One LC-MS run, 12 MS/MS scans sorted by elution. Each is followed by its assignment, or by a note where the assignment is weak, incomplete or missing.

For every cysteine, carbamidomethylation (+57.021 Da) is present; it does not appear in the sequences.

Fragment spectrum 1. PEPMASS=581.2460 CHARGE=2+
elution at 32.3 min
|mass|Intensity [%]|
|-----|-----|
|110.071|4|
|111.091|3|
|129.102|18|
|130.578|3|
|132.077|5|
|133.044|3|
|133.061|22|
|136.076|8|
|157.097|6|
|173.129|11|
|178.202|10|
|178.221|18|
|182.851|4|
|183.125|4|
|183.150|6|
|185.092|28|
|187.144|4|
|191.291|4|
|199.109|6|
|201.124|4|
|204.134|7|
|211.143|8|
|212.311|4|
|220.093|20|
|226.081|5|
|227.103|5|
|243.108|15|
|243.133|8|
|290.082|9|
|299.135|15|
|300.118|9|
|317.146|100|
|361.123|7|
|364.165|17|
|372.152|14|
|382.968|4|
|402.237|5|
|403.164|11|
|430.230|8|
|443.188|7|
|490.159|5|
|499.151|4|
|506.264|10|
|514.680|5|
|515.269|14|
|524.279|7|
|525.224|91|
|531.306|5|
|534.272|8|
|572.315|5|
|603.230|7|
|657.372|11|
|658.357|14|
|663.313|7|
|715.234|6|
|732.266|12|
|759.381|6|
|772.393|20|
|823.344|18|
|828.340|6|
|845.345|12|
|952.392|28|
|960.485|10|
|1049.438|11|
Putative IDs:
  NQEACELPSN	0.99
Precursor error: +0.6 ppm | Matched intensity: 34% | Precursor neutral mass: 1160.477 Da | Order not fixed by the main ion series: N1-Q2, C5-E6
Fragment annotation: 133.044 -> immonium C(cam), 133.061 -> y1+, 220.093 -> y2+, 226.081 -> b2-NH3+, 243.108 -> b2+, 299.135 -> y3-H2O+, 300.118 -> y3-NH3+, 317.146 -> y3+, 372.152 -> b3+, 403.164 -> CEL internal, 430.230 -> y4+, 443.188 -> b4+, 490.159 -> EACE internal, 715.234 -> b6-NH3+, 732.266 -> b6+, 845.345 -> b7+

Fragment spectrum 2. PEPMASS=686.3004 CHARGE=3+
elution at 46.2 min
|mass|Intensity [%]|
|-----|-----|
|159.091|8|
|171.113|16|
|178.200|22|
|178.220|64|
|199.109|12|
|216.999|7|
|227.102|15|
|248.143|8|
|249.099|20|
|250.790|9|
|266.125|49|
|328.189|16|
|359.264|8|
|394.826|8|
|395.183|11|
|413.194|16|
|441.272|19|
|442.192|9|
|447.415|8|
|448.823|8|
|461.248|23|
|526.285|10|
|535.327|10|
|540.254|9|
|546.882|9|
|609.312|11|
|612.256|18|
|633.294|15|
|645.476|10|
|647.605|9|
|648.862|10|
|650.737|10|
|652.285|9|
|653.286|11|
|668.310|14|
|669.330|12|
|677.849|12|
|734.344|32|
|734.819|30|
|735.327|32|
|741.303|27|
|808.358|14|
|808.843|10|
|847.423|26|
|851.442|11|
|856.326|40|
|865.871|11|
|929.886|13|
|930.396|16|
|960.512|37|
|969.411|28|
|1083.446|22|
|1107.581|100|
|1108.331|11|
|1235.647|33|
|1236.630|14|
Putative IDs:
  TPENFPCKNLDENYCR	0.99
Precursor error: +0.7 ppm | Matched intensity: 28% | Source protein: Plasminogen (PLG, P12545) | Precursor neutral mass: 2055.879 Da | Order not fixed by the main ion series: T1-P2, E3-N4, P6-K8, N13-R16
Fragment annotation: 171.113 -> a2+, 199.109 -> b2+, 442.192 -> b4+, 612.256 -> y4+, 668.310 -> b6-H2O+, 734.819 -> y11++, 735.327 -> y11++ iso1, 741.303 -> y5+, 808.358 -> y12++, 856.326 -> y6+, 929.886 -> y14++, 930.396 -> y14++ iso1, 969.411 -> y7+, 1083.446 -> y8+
Probably mixed in: HQFLLTGDTQGR, 2+, precursor 686.85. Ions: 266.125 -> b2+, 413.194 -> b3+, 461.248 -> y4+, 633.294 -> y6+, 734.344 -> y7+, 847.423 -> y8+, 960.512 -> y9+, 1107.581 -> y10+

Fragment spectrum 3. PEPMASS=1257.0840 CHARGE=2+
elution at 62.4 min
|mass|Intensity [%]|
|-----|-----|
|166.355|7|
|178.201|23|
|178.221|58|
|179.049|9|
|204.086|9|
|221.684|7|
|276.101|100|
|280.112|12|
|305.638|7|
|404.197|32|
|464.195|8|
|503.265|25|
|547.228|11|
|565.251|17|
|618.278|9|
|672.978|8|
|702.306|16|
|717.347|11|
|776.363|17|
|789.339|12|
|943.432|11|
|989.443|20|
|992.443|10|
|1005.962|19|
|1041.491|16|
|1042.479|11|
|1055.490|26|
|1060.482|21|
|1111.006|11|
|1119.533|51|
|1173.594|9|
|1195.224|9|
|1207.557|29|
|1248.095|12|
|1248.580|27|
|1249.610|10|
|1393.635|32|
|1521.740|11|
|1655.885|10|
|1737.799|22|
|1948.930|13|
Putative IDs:
  CFKEHSSLAFWKTDASDVKPC	0.99
Precursor error: +0.8 ppm | Matched intensity: 71% | Precursor neutral mass: 2512.153 Da | Order not fixed by the main ion series: C1-E4, S7-L8, T13-D14, A15-D17
Fragment annotation: 179.049 -> y1+, 276.101 -> y2+, 280.112 -> a2+, 404.197 -> y3+, 503.265 -> y4+, 547.228 -> b4-H2O+, 565.251 -> b4+, 702.306 -> b5+, 776.363 -> y7+, 789.339 -> b6+, 989.443 -> b8+, 992.443 -> y9+, 1005.962 -> b17++, 1042.479 -> b9-H2O+, 1055.490 -> b18++, 1060.482 -> b9+, 1119.533 -> b19++, 1207.557 -> b10+, 1248.095 -> p-H2O++, 1248.580 -> p-NH3++, 1393.635 -> b11+, 1521.740 -> b12+, 1737.799 -> b14+, 1948.930 -> y17+

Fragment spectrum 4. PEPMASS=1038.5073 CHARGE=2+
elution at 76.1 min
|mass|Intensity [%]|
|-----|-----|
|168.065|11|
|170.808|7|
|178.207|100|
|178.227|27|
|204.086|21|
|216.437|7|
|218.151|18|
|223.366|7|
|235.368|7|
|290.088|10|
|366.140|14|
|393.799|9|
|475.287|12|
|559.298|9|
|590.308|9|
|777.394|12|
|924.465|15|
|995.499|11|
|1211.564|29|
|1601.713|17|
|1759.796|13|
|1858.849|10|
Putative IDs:
  RLYGSEAFATDFQDSAVAK	0.90
Precursor error: +2.0 ppm | Matched intensity: 42% | Precursor neutral mass: 2075.000 Da | Order not fixed by the main ion series: R1-A7, T10-D11, F12-Q13, S15-A16, A18-K19
Fragment annotation: 218.151 -> y2+, 475.287 -> y5+, 559.298 -> b5-H2O+, 590.308 -> y6+, 777.394 -> b7+, 924.465 -> b8+, 995.499 -> b9+, 1211.564 -> b11+, 1601.713 -> b14+, 1759.796 -> b16+, 1858.849 -> b17+

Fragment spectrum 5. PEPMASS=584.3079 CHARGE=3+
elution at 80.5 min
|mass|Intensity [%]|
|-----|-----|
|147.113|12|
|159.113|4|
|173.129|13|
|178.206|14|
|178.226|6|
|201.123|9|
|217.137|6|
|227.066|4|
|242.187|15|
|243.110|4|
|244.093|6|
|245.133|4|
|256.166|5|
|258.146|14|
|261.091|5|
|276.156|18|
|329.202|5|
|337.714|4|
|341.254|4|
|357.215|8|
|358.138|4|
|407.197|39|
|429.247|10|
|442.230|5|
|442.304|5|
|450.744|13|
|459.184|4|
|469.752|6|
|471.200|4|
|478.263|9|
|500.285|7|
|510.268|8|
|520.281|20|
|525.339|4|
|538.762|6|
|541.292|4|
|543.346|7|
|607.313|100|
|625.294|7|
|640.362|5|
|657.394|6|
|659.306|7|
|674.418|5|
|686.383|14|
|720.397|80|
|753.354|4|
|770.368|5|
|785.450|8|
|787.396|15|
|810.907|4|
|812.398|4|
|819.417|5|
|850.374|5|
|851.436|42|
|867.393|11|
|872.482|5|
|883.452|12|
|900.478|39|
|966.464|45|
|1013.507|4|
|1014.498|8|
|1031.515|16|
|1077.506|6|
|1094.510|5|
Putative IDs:
  IKVTTNQDMLSIMEK	0.99
Precursor error: +0.8 ppm | Matched intensity: 78% | Precursor neutral mass: 1749.902 Da | Order not fixed by the main ion series: none
Fragment annotation: 147.113 -> y1+, 173.129 -> VT-CO internal, 201.123 -> VT internal, 217.137 -> ML-CO internal, 242.187 -> b2+, 243.110 -> NQ internal, 244.093 -> QD internal, 245.133 -> ML internal, 258.146 -> y2-H2O+, 261.091 -> ME internal, 276.156 -> y2+, 329.202 -> b6++, 341.254 -> b3+, 358.138 -> NQD internal, 407.197 -> y3+, 442.230 -> b8-NH3++, 442.304 -> b4+, 450.744 -> b8++, 459.184 -> TNQD internal, 520.281 -> y4+, 525.339 -> b5-H2O+, 538.762 -> y9-H2O++, 543.346 -> b5+, 607.313 -> y5+, 640.362 -> b6-NH3+, 657.394 -> b6+, 720.397 -> y6+, 785.450 -> b7+, 810.907 -> y14-NH3++, 819.417 -> y14++, 851.436 -> y7+, 872.482 -> a8+, 883.452 -> b8-NH3+, 900.478 -> b8+, 966.464 -> y8+, 1013.507 -> b9-H2O+, 1014.498 -> b9-NH3+, 1031.515 -> b9+, 1077.506 -> y9-NH3+, 1094.510 -> y9+

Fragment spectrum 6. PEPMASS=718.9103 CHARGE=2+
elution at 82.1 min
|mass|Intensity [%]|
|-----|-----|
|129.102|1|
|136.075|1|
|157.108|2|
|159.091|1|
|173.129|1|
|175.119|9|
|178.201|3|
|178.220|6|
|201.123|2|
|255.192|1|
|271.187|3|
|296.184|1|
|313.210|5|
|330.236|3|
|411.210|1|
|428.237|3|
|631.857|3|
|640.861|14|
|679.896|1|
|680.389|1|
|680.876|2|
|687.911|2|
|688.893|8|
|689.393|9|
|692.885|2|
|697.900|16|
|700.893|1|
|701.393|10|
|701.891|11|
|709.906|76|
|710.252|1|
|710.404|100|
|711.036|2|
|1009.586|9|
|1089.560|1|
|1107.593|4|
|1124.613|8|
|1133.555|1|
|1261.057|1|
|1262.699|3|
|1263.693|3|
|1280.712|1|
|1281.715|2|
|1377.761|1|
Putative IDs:
  RRDGYLFQLLR	0.90
Precursor error: +0.9 ppm | Matched intensity: 73% | Precursor neutral mass: 1435.806 Da | Order not fixed by the main ion series: G4-L10
Fragment annotation: 136.075 -> immonium Y, 157.108 -> y1-H2O+, 175.119 -> y1+, 296.184 -> b2-NH3+, 313.210 -> b2+, 411.210 -> b3-NH3+, 428.237 -> b3+, 631.857 -> b10++, 640.861 -> y10++, 709.906 -> p-H2O++, 710.404 -> p-NH3++, 1009.586 -> y8+, 1107.593 -> y9-NH3+, 1124.613 -> y9+, 1262.699 -> b10+, 1263.693 -> y10-NH3+, 1280.712 -> y10+, 1281.715 -> y10+ iso1

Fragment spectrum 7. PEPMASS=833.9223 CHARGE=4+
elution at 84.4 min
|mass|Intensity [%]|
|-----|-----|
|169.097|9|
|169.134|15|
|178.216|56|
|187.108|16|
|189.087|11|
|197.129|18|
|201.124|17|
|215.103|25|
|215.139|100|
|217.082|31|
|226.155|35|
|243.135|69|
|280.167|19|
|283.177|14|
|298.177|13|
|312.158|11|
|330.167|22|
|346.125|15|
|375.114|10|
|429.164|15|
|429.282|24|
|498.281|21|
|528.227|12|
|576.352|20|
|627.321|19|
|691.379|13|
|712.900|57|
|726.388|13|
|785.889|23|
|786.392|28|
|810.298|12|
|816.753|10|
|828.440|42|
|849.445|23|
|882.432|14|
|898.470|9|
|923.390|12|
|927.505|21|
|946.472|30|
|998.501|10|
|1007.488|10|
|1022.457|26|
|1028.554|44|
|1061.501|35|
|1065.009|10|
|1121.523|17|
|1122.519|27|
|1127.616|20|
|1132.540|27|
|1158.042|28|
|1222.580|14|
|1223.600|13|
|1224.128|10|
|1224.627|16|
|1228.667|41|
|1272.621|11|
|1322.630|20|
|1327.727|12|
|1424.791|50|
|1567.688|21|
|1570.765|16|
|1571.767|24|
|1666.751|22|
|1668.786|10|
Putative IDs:
  LESEETVVLEAHDANGDVPVTVTVHDFPGKK	0.90
Precursor error: +0.9 ppm | Matched intensity: 51% | Precursor neutral mass: 3331.660 Da | Order not fixed by the main ion series: L1-E2, E4-H12, D13-V18, P28-K31
Fragment annotation: 169.134 -> VP-CO internal, 187.108 -> DV-CO internal, 189.087 -> ES-CO internal, 197.129 -> VP internal, 201.124 -> TV internal, 215.103 -> DV internal, 215.139 -> a2+, 217.082 -> ES internal, 243.135 -> b2+, 280.167 -> y5-NH3++, 283.177 -> PGK internal, 298.177 -> PVT internal, 312.158 -> b3-H2O+, 330.167 -> b3+, 346.125 -> ESE internal, 429.282 -> y4+, 576.352 -> y5+, 691.379 -> y6+, 712.900 -> y13++, 828.440 -> y7+, 927.505 -> y8+, 998.501 -> y19++, 1028.554 -> y9+, 1127.616 -> y10+, 1228.667 -> y11+, 1327.727 -> y12+, 1424.791 -> y13+

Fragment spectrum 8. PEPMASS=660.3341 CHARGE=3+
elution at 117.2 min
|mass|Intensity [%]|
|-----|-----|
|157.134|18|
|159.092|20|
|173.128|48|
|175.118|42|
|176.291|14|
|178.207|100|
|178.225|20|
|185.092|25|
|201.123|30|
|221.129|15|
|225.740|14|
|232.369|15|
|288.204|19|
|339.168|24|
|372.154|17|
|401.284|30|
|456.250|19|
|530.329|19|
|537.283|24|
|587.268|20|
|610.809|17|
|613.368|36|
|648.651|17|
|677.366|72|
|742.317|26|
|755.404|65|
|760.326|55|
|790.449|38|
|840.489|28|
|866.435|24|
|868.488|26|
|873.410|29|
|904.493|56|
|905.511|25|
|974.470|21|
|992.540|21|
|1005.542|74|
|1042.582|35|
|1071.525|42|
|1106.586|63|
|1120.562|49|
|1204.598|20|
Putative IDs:
  NNKDSNSLTTNIM[Oxidation]EILR	0.99
Precursor error: +0.8 ppm | Matched intensity: 50% | Precursor neutral mass: 1977.980 Da | Order not fixed by the main ion series: N1-S7
Fragment annotation: 173.128 -> SL-CO internal, 175.118 -> y1+, 201.123 -> SL internal, 288.204 -> y2+, 372.154 -> b7-NH3++, 401.284 -> y3+, 530.329 -> y4+, 613.368 -> y5-CH4SO+, 677.366 -> y5+, 742.317 -> b7-H2O+, 760.326 -> b7+, 790.449 -> y6+, 840.489 -> y7-CH4SO+, 873.410 -> b8+, 904.493 -> y7+, 1005.542 -> y8+, 1106.586 -> y9+

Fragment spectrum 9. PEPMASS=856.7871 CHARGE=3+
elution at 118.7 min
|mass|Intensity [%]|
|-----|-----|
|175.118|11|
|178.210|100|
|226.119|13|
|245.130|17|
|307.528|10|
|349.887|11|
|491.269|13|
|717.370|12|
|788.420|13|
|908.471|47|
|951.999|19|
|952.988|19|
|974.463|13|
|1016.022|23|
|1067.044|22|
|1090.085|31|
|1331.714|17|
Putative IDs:
  [Gln->pyro-Glu]-QVILTQSPATLSLSPGERATLSCR	0.60
Precursor neutral mass: 2567.339 Da
Fragment annotation: 175.118 -> y1+, 717.370 -> y13++, 908.471 -> y17++, 951.999 -> y18++, 1016.022 -> y19++

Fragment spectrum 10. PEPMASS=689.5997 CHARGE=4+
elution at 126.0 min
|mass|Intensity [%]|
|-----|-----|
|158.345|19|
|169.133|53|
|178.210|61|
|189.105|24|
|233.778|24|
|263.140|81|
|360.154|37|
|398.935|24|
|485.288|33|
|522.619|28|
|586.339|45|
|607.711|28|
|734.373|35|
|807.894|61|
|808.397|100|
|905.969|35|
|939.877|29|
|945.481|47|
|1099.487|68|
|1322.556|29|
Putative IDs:
  GKWLTPFDPVFTEADTFHLDKYK	0.60
Precursor neutral mass: 2754.370 Da
Fragment annotation: 485.288 -> b4+, 586.339 -> b5+, 734.373 -> y12++, 807.894 -> y13++, 808.397 -> y13++ iso1, 905.969 -> y15++, 945.481 -> b8+

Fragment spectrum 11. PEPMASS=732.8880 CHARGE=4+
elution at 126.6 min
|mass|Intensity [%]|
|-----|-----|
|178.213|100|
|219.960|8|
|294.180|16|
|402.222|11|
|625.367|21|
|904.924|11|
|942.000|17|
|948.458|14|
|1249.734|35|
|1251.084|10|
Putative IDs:
  TSNNPHSPIVEEFQVPYNKLQVIFK	0.60
Precursor neutral mass: 2927.523 Da
Fragment annotation: 294.180 -> y2+, 625.367 -> y10++, 948.458 -> b9+, 1249.734 -> y10+

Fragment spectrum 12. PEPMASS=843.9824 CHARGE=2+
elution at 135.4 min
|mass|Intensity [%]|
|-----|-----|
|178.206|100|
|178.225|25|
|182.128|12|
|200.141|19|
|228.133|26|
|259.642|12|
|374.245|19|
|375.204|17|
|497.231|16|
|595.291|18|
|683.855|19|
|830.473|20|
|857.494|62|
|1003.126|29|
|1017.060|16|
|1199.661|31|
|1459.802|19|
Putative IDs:
  QVFLTLQPTWVAVGK	0.90
Precursor error: -0.1 ppm | Matched intensity: 46% | Source protein: Intercellular adhesion molecule N-terminal domain-containing protein (EGK_08876, A0A8J8Y0H8) | Precursor neutral mass: 1685.950 Da | Order not fixed by the main ion series: Q1-V2, T5-Q7, P8-V11, A12-K15
Fragment annotation: 200.141 -> a2+, 228.133 -> b2+, 374.245 -> y4+, 375.204 -> b3+, 830.473 -> b7+, 857.494 -> y8+, 1199.661 -> y11+, 1459.802 -> y13+

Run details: Biological source: Macaca mulatta. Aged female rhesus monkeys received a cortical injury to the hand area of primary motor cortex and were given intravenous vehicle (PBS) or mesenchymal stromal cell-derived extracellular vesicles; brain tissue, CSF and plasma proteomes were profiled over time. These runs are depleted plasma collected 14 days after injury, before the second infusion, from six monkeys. The sample: material: depleted plasma; health: cortical injury of primary motor cortex; time: 14 days after injury (before second infusion). Digestion was done with trypsin. Measured on Orbitrap Fusion Lumos (HCD).